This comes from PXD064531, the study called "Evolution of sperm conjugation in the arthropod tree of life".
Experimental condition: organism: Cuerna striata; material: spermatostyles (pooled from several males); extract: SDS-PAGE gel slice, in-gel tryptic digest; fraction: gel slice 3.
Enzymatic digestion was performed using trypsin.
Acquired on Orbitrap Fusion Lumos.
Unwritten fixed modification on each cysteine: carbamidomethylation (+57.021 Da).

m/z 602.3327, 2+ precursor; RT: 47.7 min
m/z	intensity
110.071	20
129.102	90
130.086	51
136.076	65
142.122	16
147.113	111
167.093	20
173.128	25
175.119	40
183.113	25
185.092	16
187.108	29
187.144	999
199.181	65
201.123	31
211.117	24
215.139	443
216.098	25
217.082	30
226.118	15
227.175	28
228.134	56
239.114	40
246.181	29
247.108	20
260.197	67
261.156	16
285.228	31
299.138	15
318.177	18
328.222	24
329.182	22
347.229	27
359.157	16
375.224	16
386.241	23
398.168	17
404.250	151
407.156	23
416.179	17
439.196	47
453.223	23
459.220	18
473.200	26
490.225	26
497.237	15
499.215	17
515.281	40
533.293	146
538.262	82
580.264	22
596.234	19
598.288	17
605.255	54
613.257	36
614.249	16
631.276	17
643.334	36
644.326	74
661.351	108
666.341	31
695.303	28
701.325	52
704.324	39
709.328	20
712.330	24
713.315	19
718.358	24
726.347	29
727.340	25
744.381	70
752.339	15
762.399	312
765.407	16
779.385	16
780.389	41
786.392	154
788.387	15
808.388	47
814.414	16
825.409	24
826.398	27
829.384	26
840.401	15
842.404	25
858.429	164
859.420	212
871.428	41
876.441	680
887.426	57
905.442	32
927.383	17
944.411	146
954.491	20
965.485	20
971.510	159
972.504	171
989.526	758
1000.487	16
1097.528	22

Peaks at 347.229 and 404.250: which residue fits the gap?
Measured gap 57.021 versus residue mass 57.021: a match to glycine (G).

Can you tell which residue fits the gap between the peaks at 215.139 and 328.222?
The distance between the peaks is 113.083, which fits the residue mass of leucine or isoleucine (L/I), 113.084.

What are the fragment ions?
ion	m/z
y1-H2O	129.10
y1-NH3	130.09
y1	147.11
TV-CO internal	173.13
TV-H2O internal	183.11
a2	187.14
LL-CO internal	199.18
TV internal	201.12
b2	215.14
NT internal	216.10
LL internal	227.18
LN internal	228.13
y2	246.18
b3	328.22
LNT internal	329.18
y3	347.23
TQE internal	359.16
y4-H2O	386.24
y4	404.25
TQEG internal	416.18
NTQE internal	473.20
y5-H2O	515.28
y5	533.29
y6-H2O	643.33
y6-NH3	644.33
y6	661.35
y7-H2O	744.38
y7	762.40
y8-H2O	858.43
y8-NH3	859.42
y8	876.44
y9-H2O	971.51
y9-NH3	972.50
y9	989.53

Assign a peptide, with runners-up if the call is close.
TLLNTQEGTVK 99%

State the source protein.
Mitoferrin (g.39325, A0A1B6EHE9, Cuerna arida), residues 225 to 235; the same sequence is also encoded elsewhere (other genes: 1).

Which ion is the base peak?
m/z 187.144 is labelled a2, which refers to the first 2 residues (TL), charge 1+, minus CO.